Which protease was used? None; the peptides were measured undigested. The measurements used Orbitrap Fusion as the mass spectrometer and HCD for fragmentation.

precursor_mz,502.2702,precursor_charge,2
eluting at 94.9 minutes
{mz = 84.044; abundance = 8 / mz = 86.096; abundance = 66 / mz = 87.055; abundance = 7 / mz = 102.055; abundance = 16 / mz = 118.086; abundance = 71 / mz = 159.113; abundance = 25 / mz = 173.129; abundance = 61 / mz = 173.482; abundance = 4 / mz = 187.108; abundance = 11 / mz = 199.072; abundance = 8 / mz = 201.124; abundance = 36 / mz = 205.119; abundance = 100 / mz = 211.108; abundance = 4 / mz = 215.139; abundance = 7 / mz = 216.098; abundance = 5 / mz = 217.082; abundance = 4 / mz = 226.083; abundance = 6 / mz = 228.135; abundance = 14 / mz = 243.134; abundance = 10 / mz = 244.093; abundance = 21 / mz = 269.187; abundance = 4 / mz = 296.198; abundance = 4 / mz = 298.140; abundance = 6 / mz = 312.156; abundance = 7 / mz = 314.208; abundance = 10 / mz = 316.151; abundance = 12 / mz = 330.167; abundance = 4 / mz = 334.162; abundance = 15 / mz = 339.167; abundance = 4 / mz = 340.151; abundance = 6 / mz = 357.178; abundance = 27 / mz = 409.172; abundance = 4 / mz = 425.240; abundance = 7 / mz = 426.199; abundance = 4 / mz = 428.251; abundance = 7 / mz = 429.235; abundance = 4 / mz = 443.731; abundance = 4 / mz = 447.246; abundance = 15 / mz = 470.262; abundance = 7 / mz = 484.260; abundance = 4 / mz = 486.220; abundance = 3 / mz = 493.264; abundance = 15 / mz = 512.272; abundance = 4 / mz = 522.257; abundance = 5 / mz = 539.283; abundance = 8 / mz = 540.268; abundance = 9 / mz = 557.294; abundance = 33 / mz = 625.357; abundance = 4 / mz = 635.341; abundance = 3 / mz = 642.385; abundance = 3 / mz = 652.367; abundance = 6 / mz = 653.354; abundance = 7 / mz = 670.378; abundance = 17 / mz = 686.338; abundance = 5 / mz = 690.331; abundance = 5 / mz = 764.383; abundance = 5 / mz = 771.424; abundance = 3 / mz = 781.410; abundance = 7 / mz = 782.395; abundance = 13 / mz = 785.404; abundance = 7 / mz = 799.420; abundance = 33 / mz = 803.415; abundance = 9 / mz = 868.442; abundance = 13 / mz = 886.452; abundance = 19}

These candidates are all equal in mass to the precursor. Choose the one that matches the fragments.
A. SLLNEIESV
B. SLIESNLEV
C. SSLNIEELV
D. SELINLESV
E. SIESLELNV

Candidate A. Ion types: b and y; matched: 13 for A, 6 for B, 2 for C, 10 for D and 5 for E.

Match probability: 99%
Fragment annotation:
imm(E-H2O)	84.044
imm(L/I)	86.096
imm(N)	87.055
imm(E)	102.055
y1	118.086
a2	173.129
y2-H2O	187.108
int(ES-H2O)	199.072
b2	201.124
y2	205.119
int(EI-CO)	215.139
int(NE-CO)	216.098
int(ES)	217.082
int(NE-H2O)	226.083
int(LN)	228.135
int(EI)	243.134
int(NE)	244.093
b3-H2O	296.198
int(IES-H2O)	312.156
b3	314.208
y3-H2O	316.151
int(IES)	330.167
y3	334.162
int(LNE-H2O)	339.167
int(LNE)	357.178
b4	428.251
y4-H2O	429.235
y4	447.246
int(LLNE)	470.262
int(NEIE)	486.220
prec-H2O^2	493.264
b5-H2O	539.283
b5-NH3	540.268
b5	557.294
a6	642.385
b6-H2O	652.367
b6-NH3	653.354
b6	670.378
y6	690.331
a7	771.424
b7-H2O	781.410
b7-NH3	782.395
y7-H2O	785.404
b7	799.420
y7	803.415
b8-H2O	868.442
b8	886.452